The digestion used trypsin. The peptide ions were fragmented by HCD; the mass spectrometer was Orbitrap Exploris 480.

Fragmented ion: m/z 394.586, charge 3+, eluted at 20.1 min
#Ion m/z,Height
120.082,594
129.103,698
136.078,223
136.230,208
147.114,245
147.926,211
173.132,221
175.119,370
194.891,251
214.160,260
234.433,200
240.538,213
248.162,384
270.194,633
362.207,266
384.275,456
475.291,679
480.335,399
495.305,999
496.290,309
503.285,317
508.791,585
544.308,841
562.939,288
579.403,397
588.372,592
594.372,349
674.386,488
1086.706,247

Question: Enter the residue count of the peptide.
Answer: Residue count: 10.

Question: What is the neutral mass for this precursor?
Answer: 1180.736 Da. Working: subtract the proton mass 1.00728 from the m/z, then multiply by 3.

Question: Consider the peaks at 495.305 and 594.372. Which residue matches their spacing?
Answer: The spacing of 99.067 matches valine (V), whose residue mass is 99.068.

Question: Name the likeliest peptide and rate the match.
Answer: {"RLPQVLLNTK": "very high, 99%"}

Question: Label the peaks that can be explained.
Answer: 495.305 b4, 129.103 y1-H2O, 475.291 y4, 270.194 b2, 588.372 y5, 248.162 y2, 175.119 b3-H2O^2, 594.372 b5, 362.207 y3, 147.114 y1

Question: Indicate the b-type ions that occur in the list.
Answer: b2, b4 and b5.

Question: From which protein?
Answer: Phosphoglucosamine mutase (glmM, A0A8S0WEQ4), residues 367 to 376.